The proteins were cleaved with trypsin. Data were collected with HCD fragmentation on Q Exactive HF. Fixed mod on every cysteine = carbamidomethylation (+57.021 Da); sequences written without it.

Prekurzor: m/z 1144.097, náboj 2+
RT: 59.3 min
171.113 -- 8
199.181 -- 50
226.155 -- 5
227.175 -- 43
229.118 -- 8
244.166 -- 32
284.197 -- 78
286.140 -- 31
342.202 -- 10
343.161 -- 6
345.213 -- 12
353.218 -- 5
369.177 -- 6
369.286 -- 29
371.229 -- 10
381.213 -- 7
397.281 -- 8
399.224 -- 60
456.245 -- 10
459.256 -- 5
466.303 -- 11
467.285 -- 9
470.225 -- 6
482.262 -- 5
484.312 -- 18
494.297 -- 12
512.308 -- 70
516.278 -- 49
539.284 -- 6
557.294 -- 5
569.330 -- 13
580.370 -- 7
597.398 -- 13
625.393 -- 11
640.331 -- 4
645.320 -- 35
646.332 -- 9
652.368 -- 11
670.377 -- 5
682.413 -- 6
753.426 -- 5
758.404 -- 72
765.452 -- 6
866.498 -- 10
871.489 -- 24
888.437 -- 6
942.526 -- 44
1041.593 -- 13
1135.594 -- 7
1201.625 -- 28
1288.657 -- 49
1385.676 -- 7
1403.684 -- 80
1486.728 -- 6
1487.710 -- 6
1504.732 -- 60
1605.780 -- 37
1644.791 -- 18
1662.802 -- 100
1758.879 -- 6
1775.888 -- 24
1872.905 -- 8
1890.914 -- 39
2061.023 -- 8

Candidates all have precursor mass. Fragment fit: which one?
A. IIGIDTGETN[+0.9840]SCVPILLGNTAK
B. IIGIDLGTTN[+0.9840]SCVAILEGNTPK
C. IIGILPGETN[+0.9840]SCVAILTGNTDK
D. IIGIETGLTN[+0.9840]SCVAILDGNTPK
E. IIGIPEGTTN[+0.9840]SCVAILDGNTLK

Choose B, IIGIDLGTTN[+0.9840]SCVAILEGNTPK. b and y ions matched in the spectrum: 9 for A, 24 for B, 5 for C, 9 for D and 5 for E.

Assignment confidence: firm, 99%
Explained peaks: 244.17 (y_2) | 345.21 (y_3) | 459.26 (y_4) | 516.28 (y_5) | 645.32 (y_6) | 758.40 (y_7) | 871.49 (y_8) | 942.53 (y_9) | 1041.59 (y_10) | 1201.63 (y_11) | 1288.66 (y_12) | 1403.68 (y_13) | 1504.73 (y_14) | 1605.78 (y_15) | 1662.80 (y_16) | 1775.89 (y_17) | 1890.91 (y_18) | 2061.02 (y_20) | 227.18 (b_2) | 284.20 (b_3) | 397.28 (b_4) | 512.31 (b_5) | 625.39 (b_6) | 682.41 (b_7) | 226.16 (y_2-H2O) | 1385.68 (y_13-H2O) | 1486.73 (y_14-H2O) | 1487.71 (y_14-NH3) | 1644.79 (y_16-H2O) | 1872.91 (y_18-H2O) | 494.30 (b_5-H2O) | 765.45 (b_8-H2O) | 866.50 (b_9-H2O) | 199.18 (a_2) | 369.29 (a_4) | 484.31 (a_5) | 597.40 (a_6) | 1135.59 (p-NH3++) | 171.11 (internal IG) | 229.12 (internal ID) | 286.14 (internal GID) | 342.20 (internal IDL) | 399.22 (internal IGID)